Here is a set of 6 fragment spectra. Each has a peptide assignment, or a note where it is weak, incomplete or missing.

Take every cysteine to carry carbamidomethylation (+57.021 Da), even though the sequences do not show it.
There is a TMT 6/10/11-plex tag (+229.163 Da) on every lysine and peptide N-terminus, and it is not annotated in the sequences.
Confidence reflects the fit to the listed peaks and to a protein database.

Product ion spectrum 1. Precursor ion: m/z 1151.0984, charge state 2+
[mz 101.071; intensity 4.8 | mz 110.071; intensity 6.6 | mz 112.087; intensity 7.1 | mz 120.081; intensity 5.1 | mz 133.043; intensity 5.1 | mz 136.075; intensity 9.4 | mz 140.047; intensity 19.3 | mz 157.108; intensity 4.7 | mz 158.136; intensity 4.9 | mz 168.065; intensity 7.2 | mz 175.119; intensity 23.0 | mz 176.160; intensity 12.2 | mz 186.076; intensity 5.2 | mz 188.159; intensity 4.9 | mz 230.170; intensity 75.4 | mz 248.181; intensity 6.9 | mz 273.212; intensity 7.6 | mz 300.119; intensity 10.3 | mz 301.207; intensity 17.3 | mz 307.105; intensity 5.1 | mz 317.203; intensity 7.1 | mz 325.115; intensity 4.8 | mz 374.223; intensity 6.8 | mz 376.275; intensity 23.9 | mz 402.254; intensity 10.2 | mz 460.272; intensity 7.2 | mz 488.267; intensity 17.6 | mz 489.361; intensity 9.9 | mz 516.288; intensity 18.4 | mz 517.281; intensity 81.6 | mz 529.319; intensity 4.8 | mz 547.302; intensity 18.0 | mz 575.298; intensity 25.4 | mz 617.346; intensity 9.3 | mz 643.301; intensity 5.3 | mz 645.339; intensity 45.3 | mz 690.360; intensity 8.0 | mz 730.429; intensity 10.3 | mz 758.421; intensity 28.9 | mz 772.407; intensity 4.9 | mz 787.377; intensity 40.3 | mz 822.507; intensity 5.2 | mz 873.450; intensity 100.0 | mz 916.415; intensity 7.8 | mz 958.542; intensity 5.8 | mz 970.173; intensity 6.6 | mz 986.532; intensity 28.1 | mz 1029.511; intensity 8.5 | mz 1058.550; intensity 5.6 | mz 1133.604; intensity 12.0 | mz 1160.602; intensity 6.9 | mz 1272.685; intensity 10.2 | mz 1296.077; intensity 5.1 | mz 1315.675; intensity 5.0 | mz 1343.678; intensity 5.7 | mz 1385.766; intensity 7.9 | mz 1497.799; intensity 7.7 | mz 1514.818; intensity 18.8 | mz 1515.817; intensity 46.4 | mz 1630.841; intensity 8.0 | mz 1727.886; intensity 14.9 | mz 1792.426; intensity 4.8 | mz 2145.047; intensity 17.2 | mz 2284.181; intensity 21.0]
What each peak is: 175.119 y1, 516.288 y5, 645.339 y6, 758.421 y7, 1058.550 y11, 1272.685 y13, 1385.766 y14, 1514.818 y15, 317.203 b1, 374.223 b2, 488.267 b3, 575.298 b4, 787.377 b6, 916.415 b7, 1029.511 b8, 157.108 y1-H2O, 1497.799 y15-NH3, 460.272 a3, 547.302 a4, 300.119 SPN(+0.98) internal, 112.087 R-NH3 immonium, 230.170 intact tag
Match: SGNSPN(+0.98)EILTAAASLEGNGIR
Confidence in the match: 99%
PTMs: deamidation on N6 | Theoretical neutral mass: 2300.1811 Da | Share of listed intensity explained: 41% | Protein: VWFA domain-containing protein (NEMVEDRAFT_v1g207953, A7S7E3) | Neutral mass: 2300.182 Da

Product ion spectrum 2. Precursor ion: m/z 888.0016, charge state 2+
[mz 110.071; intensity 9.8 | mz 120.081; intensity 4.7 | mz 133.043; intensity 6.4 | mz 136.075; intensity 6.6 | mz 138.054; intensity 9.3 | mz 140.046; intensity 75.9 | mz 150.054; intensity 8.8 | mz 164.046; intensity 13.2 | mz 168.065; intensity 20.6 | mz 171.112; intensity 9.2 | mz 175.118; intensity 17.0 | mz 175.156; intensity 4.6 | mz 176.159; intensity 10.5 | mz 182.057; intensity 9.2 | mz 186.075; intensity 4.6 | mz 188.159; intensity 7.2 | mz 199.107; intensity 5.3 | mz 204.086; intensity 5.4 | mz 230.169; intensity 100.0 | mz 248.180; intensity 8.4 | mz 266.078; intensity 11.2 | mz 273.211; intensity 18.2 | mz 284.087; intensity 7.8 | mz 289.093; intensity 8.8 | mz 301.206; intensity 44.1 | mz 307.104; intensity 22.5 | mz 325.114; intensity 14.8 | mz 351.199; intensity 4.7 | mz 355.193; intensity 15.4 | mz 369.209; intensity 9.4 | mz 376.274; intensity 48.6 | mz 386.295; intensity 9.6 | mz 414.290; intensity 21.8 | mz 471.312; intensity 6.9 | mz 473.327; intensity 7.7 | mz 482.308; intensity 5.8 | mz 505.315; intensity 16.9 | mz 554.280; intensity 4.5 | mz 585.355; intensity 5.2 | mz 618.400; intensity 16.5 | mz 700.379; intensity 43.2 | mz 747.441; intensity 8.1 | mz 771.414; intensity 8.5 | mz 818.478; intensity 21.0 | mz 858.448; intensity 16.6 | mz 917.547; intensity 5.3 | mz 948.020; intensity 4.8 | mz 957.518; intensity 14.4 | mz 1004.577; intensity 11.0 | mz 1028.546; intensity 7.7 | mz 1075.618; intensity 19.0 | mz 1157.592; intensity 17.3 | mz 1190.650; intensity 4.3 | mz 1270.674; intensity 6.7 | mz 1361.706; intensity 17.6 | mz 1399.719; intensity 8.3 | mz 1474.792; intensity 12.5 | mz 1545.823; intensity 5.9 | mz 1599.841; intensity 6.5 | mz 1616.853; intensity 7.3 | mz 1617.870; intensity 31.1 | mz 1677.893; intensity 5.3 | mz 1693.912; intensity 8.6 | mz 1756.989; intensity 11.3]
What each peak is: 376.274 y1, 505.315 y2, 618.400 y3, 747.441 y4, 818.478 y5, 917.547 y6, 1004.577 y7, 1075.618 y8, 1190.650 y9, 1361.706 y11, 1474.792 y12, 301.206 b1, 414.290 b2, 471.312 b3, 585.355 b4, 700.379 b5, 771.414 b6, 858.448 b7, 957.518 b8, 1028.546 b9, 1157.592 b10, 1270.674 b11, 1399.719 b12, 273.211 a1, 386.295 a2, 171.112 IG internal, 230.169 intact tag
Match: AIGNDASVAELEK
Confidence in the match: 99%
PTMs: only the fixed ones | Theoretical neutral mass: 1773.9878 Da | Share of listed intensity explained: 55% | Protein: VWFA domain-containing protein (NEMVEDRAFT_v1g207953, A7S7E3) | Neutral mass: 1773.989 Da

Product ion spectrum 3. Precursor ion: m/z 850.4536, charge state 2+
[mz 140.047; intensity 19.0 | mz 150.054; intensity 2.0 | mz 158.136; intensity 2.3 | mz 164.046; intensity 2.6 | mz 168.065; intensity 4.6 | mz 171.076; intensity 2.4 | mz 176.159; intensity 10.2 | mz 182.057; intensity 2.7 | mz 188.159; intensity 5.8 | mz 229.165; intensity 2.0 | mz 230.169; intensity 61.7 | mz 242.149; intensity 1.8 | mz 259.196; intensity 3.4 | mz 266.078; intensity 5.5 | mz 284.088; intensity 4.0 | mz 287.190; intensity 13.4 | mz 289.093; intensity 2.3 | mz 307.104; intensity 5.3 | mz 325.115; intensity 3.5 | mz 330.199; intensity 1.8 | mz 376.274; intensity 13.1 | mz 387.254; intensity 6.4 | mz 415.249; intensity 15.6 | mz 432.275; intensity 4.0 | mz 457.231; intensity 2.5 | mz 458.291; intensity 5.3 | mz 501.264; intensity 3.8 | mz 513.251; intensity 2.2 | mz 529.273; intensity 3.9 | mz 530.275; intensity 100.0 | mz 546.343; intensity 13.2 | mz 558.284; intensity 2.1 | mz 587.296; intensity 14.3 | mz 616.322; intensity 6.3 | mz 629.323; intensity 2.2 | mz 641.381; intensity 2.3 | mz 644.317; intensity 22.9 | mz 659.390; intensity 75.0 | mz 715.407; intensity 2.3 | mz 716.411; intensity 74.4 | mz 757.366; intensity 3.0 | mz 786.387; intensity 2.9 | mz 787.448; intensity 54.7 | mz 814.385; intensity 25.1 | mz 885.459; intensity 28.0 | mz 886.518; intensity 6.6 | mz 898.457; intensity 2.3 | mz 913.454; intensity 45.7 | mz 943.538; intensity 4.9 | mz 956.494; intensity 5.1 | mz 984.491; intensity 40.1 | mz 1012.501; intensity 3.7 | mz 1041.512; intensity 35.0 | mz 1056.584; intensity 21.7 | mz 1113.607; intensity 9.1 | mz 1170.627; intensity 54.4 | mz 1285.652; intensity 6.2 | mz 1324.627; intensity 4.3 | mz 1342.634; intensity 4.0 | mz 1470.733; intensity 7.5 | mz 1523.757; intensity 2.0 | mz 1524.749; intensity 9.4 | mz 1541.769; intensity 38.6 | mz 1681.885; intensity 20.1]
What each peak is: 376.274 y1, 546.343 y3, 659.390 y4, 716.411 y5, 787.448 y6, 886.518 y7, 943.538 y8, 1056.584 y9, 1113.607 y10, 1170.627 y11, 1285.652 y12, 287.190 b1, 415.249 b2, 530.275 b3, 587.296 b4, 644.317 b5, 757.366 b6, 814.385 b7, 913.454 b8, 984.491 b9, 1041.512 b10, 1324.627 b13, 641.381 y4-H2O, 513.251 b3-NH3, 259.196 a1, 387.254 a2, 616.322 a5, 786.387 a7, 885.459 a8, 956.494 a9, 171.076 GP(+15.99) internal, 230.169 intact tag
Match: GQDGGP(+15.99)GVAGP(+15.99)P(+15.99)GK
Confidence in the match: 75%
Other possibilities: something else (prob. 25%)
Neutral mass: 1698.893 Da

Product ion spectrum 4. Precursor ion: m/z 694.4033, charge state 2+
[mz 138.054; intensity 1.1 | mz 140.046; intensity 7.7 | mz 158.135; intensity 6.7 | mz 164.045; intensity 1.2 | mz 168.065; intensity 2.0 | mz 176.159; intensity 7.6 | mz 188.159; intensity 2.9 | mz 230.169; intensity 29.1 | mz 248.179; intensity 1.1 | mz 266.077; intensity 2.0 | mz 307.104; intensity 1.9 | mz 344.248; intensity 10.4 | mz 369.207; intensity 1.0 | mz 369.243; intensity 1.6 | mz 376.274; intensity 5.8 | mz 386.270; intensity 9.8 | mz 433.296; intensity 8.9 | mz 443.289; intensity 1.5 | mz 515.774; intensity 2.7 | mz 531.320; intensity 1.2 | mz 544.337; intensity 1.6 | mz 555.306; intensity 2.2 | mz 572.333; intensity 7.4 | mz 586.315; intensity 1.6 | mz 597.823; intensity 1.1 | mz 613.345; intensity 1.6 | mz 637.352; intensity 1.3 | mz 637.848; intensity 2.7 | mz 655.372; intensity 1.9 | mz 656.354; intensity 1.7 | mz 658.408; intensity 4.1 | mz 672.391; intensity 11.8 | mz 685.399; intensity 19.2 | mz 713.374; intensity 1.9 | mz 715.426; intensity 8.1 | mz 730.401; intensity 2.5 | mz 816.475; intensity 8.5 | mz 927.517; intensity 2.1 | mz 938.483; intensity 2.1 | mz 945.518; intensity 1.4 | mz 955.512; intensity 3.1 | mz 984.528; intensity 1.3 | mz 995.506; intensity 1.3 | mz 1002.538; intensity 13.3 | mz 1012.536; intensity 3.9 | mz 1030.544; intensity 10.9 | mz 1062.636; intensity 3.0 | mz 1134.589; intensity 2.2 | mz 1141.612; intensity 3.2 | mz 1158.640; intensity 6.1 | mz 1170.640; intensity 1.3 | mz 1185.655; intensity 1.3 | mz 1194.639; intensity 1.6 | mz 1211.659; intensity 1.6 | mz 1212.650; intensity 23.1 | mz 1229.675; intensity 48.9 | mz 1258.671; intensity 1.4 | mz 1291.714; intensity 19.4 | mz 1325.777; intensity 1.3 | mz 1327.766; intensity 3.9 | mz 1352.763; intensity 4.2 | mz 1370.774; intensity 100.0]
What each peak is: 376.274 y1, 433.296 y2, 658.408 y4, 715.426 y5, 816.475 y6, 945.518 y7, 1002.538 y8, 386.270 b1, 443.289 b2, 572.333 b3, 730.401 b5, 955.512 b7, 1012.536 b8, 984.528 y8-H2O, 555.306 b3-NH3, 655.372 b4-H2O, 656.354 b4-NH3, 713.374 b5-NH3, 938.483 b7-NH3, 995.506 b8-NH3, 544.337 a3, 927.517 a7, 685.399 precursor-H2O++, 230.169 intact tag
Match: RGETGPQGK
Confidence in the match: 99%
PTMs: only the fixed ones | Theoretical neutral mass: 1386.7985 Da | Share of listed intensity explained: 32% | Protein: Uncharacterized protein (NEMVEDRAFT_v1g205488, A7S1U6) | Neutral mass: 1386.792 Da

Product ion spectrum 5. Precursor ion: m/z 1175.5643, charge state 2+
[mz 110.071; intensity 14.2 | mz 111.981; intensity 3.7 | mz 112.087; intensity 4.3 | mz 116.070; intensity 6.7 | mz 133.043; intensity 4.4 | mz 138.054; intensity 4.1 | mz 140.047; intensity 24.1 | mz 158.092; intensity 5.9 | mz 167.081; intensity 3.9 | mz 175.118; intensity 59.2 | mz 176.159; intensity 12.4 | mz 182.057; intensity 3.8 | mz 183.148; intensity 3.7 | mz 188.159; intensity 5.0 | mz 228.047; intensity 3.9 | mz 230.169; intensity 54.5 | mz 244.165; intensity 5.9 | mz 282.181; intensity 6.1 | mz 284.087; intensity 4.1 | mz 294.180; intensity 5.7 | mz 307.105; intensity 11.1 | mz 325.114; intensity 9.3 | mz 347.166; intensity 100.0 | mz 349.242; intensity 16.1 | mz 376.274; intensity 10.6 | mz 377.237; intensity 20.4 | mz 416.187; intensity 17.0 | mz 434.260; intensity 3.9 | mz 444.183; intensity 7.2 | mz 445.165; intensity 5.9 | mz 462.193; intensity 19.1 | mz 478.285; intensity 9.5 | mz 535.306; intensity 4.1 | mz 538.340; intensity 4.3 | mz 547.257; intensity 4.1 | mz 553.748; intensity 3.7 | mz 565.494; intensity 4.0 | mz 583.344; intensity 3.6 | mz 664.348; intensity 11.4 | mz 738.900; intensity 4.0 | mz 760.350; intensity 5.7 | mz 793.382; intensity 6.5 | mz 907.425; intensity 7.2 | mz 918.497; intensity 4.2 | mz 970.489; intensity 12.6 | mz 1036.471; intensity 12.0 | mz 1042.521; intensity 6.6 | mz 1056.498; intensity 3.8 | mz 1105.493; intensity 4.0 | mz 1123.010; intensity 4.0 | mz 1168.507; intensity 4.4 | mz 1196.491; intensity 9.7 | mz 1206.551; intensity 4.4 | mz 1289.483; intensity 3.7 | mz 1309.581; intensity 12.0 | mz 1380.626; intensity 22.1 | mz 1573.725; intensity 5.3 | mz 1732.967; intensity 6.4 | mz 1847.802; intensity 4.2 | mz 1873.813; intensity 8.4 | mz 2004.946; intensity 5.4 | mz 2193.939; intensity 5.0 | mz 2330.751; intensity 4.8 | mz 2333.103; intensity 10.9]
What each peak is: 175.118 y1, 347.166 y3, 462.193 y4, 760.350 y7, 970.489 y9, 377.237 b1, 478.285 b2, 535.306 b3, 664.348 b4, 793.382 b5, 907.425 b6, 1036.471 b7, 1196.491 b8, 1309.581 b9, 1380.626 b10, 158.092 y1-NH3, 444.183 y4-H2O, 445.165 y4-NH3, 1573.725 b12-NH3, 349.242 a1, 1168.507 a8, 282.181 LAP internal, 112.087 R-NH3 immonium, 133.043 C(cam) immonium, 230.169 intact tag
Match: FTGEENECLAPIALNN(+0.98)GDR
Confidence in the match: 99%
PTMs: deamidation on N16 | Theoretical neutral mass: 2349.1110 Da | Share of listed intensity explained: 63% | Protein: WSC domain-containing protein (NEMVEDRAFT_v1g241615, A7RYS0) | Neutral mass: 2349.114 Da

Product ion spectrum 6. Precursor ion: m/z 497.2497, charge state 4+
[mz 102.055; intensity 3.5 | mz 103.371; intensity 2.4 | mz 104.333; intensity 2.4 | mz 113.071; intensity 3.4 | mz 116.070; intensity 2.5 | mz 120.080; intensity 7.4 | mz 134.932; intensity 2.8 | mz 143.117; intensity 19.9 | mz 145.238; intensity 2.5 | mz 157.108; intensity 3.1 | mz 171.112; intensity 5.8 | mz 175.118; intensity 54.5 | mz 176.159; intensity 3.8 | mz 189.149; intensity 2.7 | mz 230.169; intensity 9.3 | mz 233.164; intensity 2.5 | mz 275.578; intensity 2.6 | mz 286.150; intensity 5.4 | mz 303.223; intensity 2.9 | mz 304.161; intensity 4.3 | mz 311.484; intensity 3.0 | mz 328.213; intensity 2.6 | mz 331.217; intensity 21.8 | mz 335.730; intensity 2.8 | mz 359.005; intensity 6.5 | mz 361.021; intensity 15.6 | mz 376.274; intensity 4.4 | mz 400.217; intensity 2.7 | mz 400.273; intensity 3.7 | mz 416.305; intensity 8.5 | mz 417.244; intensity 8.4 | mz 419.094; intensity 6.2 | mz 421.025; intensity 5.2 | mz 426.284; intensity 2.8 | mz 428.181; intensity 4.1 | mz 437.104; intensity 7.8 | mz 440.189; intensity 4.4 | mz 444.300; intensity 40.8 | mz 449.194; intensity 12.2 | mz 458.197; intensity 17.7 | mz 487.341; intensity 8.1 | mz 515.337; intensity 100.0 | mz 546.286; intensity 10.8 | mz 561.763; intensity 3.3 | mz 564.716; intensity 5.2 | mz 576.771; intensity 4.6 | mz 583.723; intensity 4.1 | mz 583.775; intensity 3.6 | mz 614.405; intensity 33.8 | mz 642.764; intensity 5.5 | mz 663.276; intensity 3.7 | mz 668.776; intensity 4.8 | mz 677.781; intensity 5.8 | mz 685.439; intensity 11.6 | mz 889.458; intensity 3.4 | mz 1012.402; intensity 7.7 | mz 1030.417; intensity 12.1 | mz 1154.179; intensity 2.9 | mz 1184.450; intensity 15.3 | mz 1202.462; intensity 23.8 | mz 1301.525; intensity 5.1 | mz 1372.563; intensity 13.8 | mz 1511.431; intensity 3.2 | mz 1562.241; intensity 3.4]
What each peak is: 175.118 y1, 304.161 y2, 417.244 y3, 458.197 y7++, 1030.417 y8, 1202.462 y10, 1301.525 y11, 1372.563 y12, 331.217 b1, 444.300 b2, 515.337 b3, 614.405 b4, 685.439 b5, 157.108 y1-H2O, 286.150 y2-H2O, 400.217 y3-NH3, 449.194 y7-H2O++, 1012.402 y8-H2O, 564.716 y9-NH3++, 1184.450 y10-H2O, 642.764 y11-NH3++, 677.781 y12-H2O++, 426.284 b2-H2O, 303.223 a1, 416.305 a2, 487.341 a3, 143.117 AV-CO internal, 171.112 AV internal, 102.055 E immonium, 230.169 intact tag
Match: TLAVAVGDDSMLELER with a potassium ion in place of a proton (+37.956 Da) (unlocalised)
Confidence in the match: 90%
Protein: VWFA domain-containing protein (NEMVEDRAFT_v1g242423, A7S2L7) | Neutral mass: 1984.970 Da

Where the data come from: The sample was taken from Nematostella vectensis. Protease for the digest: trypsin. Recorded on Q Exactive.